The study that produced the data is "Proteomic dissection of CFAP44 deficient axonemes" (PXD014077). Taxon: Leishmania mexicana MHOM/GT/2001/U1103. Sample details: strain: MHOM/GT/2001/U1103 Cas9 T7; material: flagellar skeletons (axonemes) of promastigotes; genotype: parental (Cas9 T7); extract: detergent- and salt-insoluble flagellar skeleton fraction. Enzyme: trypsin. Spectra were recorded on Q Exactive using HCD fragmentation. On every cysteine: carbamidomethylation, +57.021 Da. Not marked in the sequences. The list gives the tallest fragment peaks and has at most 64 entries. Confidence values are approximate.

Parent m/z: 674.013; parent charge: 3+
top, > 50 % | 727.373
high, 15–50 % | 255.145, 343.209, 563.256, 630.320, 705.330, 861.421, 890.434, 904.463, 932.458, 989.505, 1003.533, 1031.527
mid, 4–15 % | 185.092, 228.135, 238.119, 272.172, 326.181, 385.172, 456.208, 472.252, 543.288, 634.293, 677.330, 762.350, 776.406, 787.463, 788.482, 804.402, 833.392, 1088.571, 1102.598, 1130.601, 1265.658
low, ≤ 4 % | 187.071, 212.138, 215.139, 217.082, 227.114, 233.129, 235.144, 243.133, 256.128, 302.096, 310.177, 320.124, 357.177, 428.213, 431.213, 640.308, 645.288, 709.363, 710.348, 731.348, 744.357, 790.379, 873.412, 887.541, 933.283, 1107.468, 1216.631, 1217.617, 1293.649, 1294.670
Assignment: SRFGDAAVGAVVYPSAEAPR - confident
PTMs: none | Chemical formula: C89H138N26O28 | Calculated mass: 2019.0174 Da | Matched intensity: 89% | Backbone bonds with an ion: 14 of 19 | Species: Leishmania mexicana | Precursor neutral mass: 2019.017 Da
Fragment ions: 185.092 int. PS | 187.071 int. DA | 227.114 b2-NH3 | 228.135 int. AVG | 238.119 int. PSA-H2O | 255.145 y2-NH3 | 256.128 int. PSA | 272.172 y2 | 320.124 int. FGD | 326.181 y3-NH3 | 343.209 y3 | 357.177 int. DAAV | 385.172 int. PSAE | 431.213 b9 2+ | 456.208 int. PSAEA | 472.252 y4 | 543.288 y5 | 563.256 b5 | 630.320 y6 | 634.293 b6 | 705.330 b7 | 709.363 y7-H2O | 710.348 y7-NH3 | 727.373 y7 | 776.406 a8 | 804.402 b8 | 861.421 b9 | 873.412 y8-NH3 | 890.434 y8 | 904.463 a10 | 932.458 b10 | 989.505 y9 | 1003.533 a11 | 1031.527 b11 | 1088.571 y10 | 1102.598 a12 | 1130.601 b12 | 1216.631 y12 | 1265.658 a13 | 1293.649 b13